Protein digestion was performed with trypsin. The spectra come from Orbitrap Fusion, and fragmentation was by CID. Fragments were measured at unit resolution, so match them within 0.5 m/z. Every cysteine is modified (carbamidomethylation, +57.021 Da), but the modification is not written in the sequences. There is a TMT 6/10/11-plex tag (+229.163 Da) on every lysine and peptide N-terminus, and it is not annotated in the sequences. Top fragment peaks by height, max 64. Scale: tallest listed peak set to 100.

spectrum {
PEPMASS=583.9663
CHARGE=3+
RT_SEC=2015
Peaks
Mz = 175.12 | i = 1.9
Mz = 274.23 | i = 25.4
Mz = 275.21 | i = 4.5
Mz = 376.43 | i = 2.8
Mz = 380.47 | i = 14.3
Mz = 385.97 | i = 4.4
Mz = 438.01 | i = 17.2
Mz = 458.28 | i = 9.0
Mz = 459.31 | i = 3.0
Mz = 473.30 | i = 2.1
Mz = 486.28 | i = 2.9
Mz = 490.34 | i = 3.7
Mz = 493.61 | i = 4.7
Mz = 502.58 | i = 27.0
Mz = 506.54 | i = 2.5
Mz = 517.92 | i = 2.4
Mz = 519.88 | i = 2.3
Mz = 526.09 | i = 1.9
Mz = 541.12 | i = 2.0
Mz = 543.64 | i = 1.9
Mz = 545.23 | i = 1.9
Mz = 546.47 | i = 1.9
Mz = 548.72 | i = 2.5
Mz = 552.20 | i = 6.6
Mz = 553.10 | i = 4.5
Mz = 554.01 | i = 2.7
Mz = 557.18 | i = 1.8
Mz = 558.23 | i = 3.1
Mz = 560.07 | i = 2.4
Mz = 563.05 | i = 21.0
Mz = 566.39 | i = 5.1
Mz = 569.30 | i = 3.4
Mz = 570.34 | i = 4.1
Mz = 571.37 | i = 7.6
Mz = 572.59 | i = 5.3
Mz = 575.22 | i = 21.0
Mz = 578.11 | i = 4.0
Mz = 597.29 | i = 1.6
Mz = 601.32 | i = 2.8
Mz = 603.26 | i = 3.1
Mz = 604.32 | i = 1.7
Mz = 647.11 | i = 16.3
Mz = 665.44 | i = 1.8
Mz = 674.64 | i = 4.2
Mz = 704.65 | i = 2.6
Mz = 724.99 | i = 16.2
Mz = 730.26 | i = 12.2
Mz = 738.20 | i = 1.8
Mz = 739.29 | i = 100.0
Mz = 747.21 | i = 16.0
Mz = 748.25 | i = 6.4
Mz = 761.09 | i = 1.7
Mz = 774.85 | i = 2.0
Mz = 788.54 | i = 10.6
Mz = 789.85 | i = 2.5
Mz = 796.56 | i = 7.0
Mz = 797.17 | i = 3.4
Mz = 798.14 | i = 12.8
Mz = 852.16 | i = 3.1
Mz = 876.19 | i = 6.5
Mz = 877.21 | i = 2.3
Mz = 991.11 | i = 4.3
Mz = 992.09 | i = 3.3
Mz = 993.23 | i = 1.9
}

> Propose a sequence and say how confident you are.
#1 IDSSDEDRISEVR, secure, 99%

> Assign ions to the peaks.
y(2) = 274.23; y(6)²⁺ = 380.47; y(7)²⁺ = 438.01; b(2) = 458.28; b(2)+i = 459.31; y(4) = 490.34; y(8)²⁺ = 502.58; y(11)²⁺ = 647.11; b(11)²⁺ = 739.29; b(5) = 747.21; b(5)+i = 748.25; b(12)²⁺ = 788.54